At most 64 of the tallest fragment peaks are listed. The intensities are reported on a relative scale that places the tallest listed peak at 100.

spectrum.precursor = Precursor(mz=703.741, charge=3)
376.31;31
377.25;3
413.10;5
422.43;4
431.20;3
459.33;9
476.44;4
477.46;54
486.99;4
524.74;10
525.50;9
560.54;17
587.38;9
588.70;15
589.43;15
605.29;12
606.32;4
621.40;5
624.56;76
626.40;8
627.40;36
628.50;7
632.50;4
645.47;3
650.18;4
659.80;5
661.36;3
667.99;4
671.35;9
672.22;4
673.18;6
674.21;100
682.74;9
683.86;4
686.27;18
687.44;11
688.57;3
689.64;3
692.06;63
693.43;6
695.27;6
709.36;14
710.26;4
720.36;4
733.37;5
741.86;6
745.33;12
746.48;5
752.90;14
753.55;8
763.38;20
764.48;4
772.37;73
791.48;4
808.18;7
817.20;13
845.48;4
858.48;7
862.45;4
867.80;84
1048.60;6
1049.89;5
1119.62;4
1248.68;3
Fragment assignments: 376.31 -> y1 +K(tmt), 477.46 -> y2 +T, 605.29 -> y3 +Q, 763.38 -> y5 +AS, 862.45 -> y6 +V, 693.43 -> y12++, 741.86 -> y13++ +P, 459.33 -> b3 +(tmt)-GAT, 627.40 -> b5 +PA, 1048.60 -> b9, 524.74 -> b9++, 1119.62 -> b10 +A, 560.54 -> b10++, 588.70 -> b11++ +G, 624.56 -> b12++ +A, 674.21 -> b13++ +V, 709.36 -> b14++ +A, 752.90 -> b15++ +S, 867.80 -> b17++ +QT, 587.38 -> y3-H2O, 745.33 -> y5-H2O, 845.48 -> y6-NH3, 817.20 -> b16++ or y15-H2O++, 377.25 -> y1 isotope, 606.32 -> y3 isotope, 628.50 -> b5 isotope, 764.48 -> y5 isotope
Rank 1: (tmt)-GATPAPPGK(ac)AGAVASQTK(tmt), 0.99
Elemental formula: C87[13C]8H159N23[15N]2O28
Calculated mass: 2108.1995 Da
Share of listed intensity explained: 62%
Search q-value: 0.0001
From protein: Treacle protein (TCOF1, Q13428)
Organism: Homo sapiens
Neutral mass: 2108.201 Da
Residues the ladder does not order: G1-T3, P4-A5, P7-K9

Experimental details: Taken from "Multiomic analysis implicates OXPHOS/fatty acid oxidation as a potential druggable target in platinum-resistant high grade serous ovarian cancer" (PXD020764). Sample from Homo sapiens. Peptides were produced with trypsin as the protease. The instrument was Orbitrap Fusion, and the fragmentation method was CID. MS2 resolution: low (0.5 m/z tolerance).